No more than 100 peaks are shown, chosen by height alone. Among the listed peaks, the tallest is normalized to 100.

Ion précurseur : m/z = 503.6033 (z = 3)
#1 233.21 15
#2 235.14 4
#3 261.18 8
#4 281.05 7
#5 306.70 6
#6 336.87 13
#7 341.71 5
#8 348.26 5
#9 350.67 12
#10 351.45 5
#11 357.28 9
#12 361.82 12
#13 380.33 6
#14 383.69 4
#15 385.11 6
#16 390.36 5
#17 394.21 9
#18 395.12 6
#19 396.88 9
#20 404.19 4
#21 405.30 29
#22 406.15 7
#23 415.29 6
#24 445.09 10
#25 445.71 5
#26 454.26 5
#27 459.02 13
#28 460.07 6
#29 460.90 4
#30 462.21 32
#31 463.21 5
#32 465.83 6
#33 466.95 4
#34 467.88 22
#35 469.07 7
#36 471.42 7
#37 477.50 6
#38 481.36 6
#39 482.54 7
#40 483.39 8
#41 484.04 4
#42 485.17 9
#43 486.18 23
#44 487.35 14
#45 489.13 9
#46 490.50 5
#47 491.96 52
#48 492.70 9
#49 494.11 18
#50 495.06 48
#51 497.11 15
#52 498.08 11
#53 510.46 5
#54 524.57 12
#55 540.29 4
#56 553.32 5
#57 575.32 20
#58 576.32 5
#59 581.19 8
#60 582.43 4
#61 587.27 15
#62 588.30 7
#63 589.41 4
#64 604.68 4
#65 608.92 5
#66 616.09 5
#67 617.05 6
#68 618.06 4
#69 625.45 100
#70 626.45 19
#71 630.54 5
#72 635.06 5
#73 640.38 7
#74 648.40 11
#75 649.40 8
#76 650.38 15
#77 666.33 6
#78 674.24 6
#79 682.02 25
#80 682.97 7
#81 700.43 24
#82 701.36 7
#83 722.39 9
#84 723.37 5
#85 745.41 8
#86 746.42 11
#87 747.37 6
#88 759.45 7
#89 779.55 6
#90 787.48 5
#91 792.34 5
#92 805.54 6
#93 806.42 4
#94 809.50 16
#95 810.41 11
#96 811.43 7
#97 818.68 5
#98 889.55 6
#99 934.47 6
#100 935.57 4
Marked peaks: y2 (261.18), y3 (348.26), y4 (462.21), y5 (575.32), y6 (722.39), y6++ (361.82), y7 (809.50), y7++ (405.30), y11++ (640.38), b5 (587.27), b6 (700.43), b6++ (350.67), b7 (787.48), b7++ (394.21), b8 (934.47), b8++ (467.88), b9++ (524.57), b12++ (682.02), y4 iso1 (463.21), y5 iso1 (576.32), b5 iso1 (588.30), b6 iso1 (701.36), y6 iso1 (723.37), b8 iso1 (935.57)
Best match: TKEDLISFINSNK (confidence 99%)
Modified residues: none
Mass error: -0.1 ppm
Explained intensity: 29%
Backbone bonds with an ion: 9 of 12
Species: Ceratopteris richardii
Precursor neutral mass: 1507.788 Da
Residues the ladder does not order: T1-K2, E3-L5

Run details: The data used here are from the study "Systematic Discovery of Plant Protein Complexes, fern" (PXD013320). This one is from Ceratopteris richardii. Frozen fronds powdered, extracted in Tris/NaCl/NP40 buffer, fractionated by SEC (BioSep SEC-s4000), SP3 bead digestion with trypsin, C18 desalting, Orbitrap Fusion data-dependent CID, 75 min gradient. The sample: run type: fraction series; material: frond extract; extract: native extract, size exclusion chromatography. Protease for the digest: trypsin. These spectra were measured on Orbitrap Fusion. MS2 resolution: low (0.5 m/z tolerance).